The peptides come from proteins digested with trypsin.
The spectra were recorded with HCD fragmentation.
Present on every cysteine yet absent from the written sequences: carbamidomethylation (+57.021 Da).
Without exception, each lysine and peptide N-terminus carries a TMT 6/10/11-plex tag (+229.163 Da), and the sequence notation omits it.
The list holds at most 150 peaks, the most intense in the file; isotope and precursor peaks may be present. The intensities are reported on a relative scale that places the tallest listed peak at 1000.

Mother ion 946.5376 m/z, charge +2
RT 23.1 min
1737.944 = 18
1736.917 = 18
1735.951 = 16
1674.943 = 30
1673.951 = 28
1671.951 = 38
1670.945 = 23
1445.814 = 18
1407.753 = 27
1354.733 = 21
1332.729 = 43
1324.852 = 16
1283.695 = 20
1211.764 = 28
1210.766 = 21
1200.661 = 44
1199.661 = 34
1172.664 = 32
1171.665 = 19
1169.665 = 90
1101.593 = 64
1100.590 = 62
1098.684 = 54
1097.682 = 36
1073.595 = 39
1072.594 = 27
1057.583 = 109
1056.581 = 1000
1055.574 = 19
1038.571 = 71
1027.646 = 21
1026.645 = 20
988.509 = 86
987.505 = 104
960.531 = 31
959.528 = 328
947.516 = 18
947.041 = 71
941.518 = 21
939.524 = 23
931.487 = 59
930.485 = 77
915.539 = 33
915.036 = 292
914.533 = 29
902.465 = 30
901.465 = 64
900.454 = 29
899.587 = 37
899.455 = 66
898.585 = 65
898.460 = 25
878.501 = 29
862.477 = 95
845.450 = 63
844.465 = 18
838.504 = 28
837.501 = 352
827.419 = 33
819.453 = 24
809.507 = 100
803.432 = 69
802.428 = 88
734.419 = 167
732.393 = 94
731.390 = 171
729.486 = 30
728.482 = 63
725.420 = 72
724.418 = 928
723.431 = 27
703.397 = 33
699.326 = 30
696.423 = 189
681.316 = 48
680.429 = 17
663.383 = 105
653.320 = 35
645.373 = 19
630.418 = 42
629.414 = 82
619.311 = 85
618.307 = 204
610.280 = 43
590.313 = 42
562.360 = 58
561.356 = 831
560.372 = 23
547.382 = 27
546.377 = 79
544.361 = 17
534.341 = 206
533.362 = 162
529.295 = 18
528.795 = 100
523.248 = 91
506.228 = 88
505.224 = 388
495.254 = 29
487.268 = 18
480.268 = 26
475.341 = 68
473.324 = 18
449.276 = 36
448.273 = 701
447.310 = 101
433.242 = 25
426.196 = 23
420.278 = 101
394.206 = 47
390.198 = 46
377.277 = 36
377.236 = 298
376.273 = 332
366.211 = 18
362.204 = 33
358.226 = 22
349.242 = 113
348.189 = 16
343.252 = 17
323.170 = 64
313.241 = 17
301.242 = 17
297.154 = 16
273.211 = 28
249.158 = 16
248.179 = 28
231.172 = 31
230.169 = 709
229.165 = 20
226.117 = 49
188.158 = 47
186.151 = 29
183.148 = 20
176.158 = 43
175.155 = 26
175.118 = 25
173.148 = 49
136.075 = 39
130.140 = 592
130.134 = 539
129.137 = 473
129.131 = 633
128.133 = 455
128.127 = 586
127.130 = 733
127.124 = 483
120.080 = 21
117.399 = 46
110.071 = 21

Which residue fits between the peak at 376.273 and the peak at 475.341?
Gap 99.068: valine (V), residue mass 99.068.

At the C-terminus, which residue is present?
Lysine, written K.

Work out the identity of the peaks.
127.124 → reporter ion
127.130 → reporter ion
128.127 → reporter ion
128.133 → reporter ion
129.131 → reporter ion
129.137 → reporter ion
130.134 → reporter ion
130.140 → reporter ion
230.169 → whole tag
231.172 → whole tag M+1
362.204 → a1
376.273 → y1
377.277 → y1 M+1
390.198 → b1
475.341 → y2
505.224 → b2
506.228 → b2 M+1
546.377 → y3
547.382 → y3 M+1
590.313 → a3
618.307 → b3
619.311 → b3 M+1
629.414 → y4-CH4SO
630.418 → y4-CH4SO M+1
703.397 → a4
728.482 → y5-CH4SO
729.486 → y5-CH4SO M+1
731.390 → b4
732.393 → b4 M+1
802.428 → b5
803.432 → b5 M+1
898.585 → y7-CH4SO
899.587 → y7-CH4SO M+1
914.533 → precursor-CH4SO 2+
930.485 → b6
931.487 → b6 M+1
987.505 → b7
988.509 → b7 M+1
1026.645 → y8-CH4SO
1027.646 → y8-CH4SO M+1
1072.594 → a8
1097.682 → y9-CH4SO
1100.590 → b8
1101.593 → b8 M+1
1171.665 → a9
1199.661 → b9
1200.661 → b9 M+1
1210.766 → y10-CH4SO
1211.764 → y10-CH4SO M+1

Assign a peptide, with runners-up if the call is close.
{"CDIIAQGIVM(ox)AVK": 0.99}